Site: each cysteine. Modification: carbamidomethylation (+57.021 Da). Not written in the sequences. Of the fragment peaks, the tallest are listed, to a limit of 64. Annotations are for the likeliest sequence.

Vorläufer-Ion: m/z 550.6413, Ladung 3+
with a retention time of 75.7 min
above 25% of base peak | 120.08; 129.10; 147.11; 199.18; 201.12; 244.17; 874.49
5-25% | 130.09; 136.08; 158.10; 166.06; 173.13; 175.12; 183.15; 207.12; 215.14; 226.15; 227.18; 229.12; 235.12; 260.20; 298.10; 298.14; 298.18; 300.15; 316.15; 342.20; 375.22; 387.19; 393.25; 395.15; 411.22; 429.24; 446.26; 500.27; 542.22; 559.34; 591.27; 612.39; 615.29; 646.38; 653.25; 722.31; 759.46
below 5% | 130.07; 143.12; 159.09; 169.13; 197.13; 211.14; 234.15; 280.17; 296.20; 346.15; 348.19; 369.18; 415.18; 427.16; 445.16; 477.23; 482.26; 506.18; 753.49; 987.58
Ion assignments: 147.11 = y1, 244.17 = y2, 753.49 = y7, 227.18 = b2, 129.10 = y1-H2O, 130.09 = y1-NH3, 226.15 = y2-H2O, 199.18 = a2, 280.17 = int. PLS-H2O, 298.18 = int. PLS, 395.15 = int. PHC, 445.16 = int. HCF, 542.22 = int. PHCF, 120.08 = F immonium
Leading candidate: LLEPHCFPLSLVPK, 0.90
Elemental formula: C78H124N18O19S
Monoisotopic mass: 1648.9011 Da
Precursor mass error: +0.6 ppm
Probably co-isolated: IIDISIADLK/2 at m/z 550.83, with 260.20 = y2, 342.20 = b3, 375.22 = y3, 446.26 = y4, 559.34 = y5, 646.38 = y6, 759.46 = y7, 874.49 = y8, 987.58 = y9

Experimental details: Protease used: trypsin. Analysis was carried out on Q Exactive.